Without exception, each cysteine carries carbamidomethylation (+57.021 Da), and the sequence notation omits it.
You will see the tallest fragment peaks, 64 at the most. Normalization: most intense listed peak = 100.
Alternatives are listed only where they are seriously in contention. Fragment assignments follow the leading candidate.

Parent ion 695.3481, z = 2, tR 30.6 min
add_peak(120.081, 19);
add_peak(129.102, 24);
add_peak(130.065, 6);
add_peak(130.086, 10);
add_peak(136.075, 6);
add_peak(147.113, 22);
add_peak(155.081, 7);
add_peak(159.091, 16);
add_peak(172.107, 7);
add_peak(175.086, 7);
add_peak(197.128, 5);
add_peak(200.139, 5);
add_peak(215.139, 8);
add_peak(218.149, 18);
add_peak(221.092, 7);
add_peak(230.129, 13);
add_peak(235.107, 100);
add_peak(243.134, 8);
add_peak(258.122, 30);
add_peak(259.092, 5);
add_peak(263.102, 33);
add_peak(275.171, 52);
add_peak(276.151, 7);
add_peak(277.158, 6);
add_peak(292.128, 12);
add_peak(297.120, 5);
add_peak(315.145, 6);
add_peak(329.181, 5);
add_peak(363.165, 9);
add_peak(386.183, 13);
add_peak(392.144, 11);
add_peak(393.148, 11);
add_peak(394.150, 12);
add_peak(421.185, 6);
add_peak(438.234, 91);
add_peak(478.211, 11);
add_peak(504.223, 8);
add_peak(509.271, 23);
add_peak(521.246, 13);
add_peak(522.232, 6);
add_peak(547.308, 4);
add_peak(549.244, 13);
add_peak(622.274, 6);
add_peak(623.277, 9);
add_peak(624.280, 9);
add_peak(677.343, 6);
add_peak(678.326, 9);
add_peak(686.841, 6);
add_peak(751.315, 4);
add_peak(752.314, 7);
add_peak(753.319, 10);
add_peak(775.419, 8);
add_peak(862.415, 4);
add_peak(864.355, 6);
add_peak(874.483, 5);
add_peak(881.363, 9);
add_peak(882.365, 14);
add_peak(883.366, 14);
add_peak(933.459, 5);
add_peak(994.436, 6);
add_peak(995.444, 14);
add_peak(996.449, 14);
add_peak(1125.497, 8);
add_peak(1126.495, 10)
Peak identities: y1 (147.11), y2 (218.15), y5 (547.31), y7 (775.42), y8 (874.48), y1-H2O (129.10), y1-NH3 (130.09), y2-H2O (200.14), y3-H2O (329.18), b3-NH3 (297.12), a2 (172.11)
Call: QANDSVDLSLEAK
Confidence in the match: highly likely, 90%
PTMs: none
Molecular formula: C57H96N16O24
Precursor error: +2.4 ppm
Cleavages seen: 5 of 12
Measured neutral mass: 1388.682 Da
Order taken from the database: Q1-S5, D7-L8, S9-E11

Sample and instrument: The proteins underwent trypsin digestion. Setup: Q Exactive, HCD.